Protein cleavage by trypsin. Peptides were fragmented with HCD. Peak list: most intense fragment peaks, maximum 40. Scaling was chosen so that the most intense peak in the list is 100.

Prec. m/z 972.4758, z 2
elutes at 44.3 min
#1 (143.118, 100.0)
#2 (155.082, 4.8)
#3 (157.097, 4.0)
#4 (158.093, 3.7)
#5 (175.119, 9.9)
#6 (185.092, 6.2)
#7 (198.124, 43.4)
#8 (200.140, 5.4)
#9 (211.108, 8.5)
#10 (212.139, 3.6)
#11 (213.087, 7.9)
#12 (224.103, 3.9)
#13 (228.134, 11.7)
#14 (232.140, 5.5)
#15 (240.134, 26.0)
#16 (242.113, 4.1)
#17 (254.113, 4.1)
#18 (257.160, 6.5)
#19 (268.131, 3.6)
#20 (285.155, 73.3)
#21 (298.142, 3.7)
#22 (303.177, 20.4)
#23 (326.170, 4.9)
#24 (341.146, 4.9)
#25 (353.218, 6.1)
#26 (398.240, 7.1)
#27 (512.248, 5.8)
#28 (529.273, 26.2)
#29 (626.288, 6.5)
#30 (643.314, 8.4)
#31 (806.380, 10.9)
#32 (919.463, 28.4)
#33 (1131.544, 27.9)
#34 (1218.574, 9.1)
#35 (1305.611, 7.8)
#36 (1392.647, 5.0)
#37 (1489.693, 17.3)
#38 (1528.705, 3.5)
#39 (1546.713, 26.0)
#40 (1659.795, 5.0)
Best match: [+57.0215]-LNIGPSSSPDIYNPEAGR, probability 65%
Explained peaks:
  175.119 y1
  232.140 y2
  303.177 y3
  529.273 y5
  643.314 y6
  806.380 y7
  919.463 y8
  1131.544 y10
  1218.574 y11
  1305.611 y12
  1392.647 y13
  1489.693 y14
  1546.713 y15
  1659.795 y16
  285.155 b2
  398.240 b3
  158.093 y1-NH3
  512.248 y5-NH3
  626.288 y6-NH3
  1528.705 y15-H2O
  268.131 b2-NH3
  143.118 a1
  257.160 a2
  155.082 GP internal
  157.097 PS-CO internal
  185.092 PS internal
  200.140 NI-CO internal
  213.087 PD internal
  224.103 GPS-H2O internal
  228.134 NI internal
  242.113 GPS internal
  298.142 PEA internal
  326.170 PDI internal
  341.146 NPE internal